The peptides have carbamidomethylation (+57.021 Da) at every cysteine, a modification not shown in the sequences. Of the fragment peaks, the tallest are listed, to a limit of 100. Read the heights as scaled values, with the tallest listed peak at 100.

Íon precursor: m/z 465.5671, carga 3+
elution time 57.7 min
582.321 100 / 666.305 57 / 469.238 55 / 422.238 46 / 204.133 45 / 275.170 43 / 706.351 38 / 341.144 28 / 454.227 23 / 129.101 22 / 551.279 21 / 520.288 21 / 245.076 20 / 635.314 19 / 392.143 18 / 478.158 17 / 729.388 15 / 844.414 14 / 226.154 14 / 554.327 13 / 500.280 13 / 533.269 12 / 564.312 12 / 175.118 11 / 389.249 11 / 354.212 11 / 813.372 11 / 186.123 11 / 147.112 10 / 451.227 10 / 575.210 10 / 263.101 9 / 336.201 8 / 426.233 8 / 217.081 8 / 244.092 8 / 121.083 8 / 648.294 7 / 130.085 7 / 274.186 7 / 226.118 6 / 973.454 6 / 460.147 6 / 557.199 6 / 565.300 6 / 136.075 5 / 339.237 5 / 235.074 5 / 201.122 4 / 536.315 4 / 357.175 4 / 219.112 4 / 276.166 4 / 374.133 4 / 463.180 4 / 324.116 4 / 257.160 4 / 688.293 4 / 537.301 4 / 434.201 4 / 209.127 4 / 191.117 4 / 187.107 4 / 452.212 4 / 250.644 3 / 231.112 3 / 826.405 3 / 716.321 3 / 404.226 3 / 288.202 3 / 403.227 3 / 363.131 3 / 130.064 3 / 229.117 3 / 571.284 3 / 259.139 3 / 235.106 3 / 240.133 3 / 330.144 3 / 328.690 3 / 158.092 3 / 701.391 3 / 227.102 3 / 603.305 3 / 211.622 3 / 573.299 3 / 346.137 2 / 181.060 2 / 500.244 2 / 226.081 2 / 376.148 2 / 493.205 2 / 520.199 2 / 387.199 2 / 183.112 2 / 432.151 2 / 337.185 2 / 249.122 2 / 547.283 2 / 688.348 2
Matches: {"KPQDLFDEFAGK": "secure"}
PTMs: none; Molecular formula: C64H95N15O20; Calculated mass: 1393.6878 Da; Precursor error: -5.9 ppm; Share of listed intensity explained: 72%; Cleavages seen: 10 of 11; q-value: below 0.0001; Neutral mass: 1393.679 Da; Stretches of unproven order: K1-P2
Peak labels: 129.101 -> y1-H2O, 130.085 -> y1-NH3, 147.112 -> y1, 186.123 -> y2-H2O, 187.107 -> y2-NH3, 191.117 -> int. FA-CO, 201.122 -> int. DL-CO, 204.133 -> y2, 209.127 -> b2-NH3, 211.622 -> y4++, 217.081 -> int. DE-CO, 219.112 -> int. FA, 226.118 -> b4-H2O++, 226.154 -> b2, 229.117 -> int. DL, 235.106 -> int. FD-CO, 244.092 -> int. QD, 245.076 -> int. DE, 257.160 -> y3-H2O, 263.101 -> int. FD, 275.170 -> y3, 336.201 -> b3-H2O, 337.185 -> b3-NH3, 341.144 -> int. PQD, 354.212 -> b3, 357.175 -> int. QDL, 374.133 -> int. FDE-H2O, 392.143 -> int. FDE, 404.226 -> y4-H2O, 422.238 -> y4, 451.227 -> b4-H2O, 452.212 -> b4-NH3, 454.227 -> int. PQDL, 463.180 -> int. DEFA, 469.238 -> b4, 533.269 -> y5-H2O, 551.279 -> y5, 554.327 -> a5, 564.312 -> b5-H2O, 565.300 -> b5-NH3, 582.321 -> b5, 648.294 -> y6-H2O, 666.305 -> y6, 701.391 -> a6, 716.321 -> int. PQDLFD, 729.388 -> b6, 813.372 -> y7, 826.405 -> b7-H2O, 844.414 -> b7, 973.454 -> b8

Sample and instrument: Digestion enzyme: trypsin. Fragmentation was carried out by HCD, with Orbitrap Fusion Lumos as the instrument.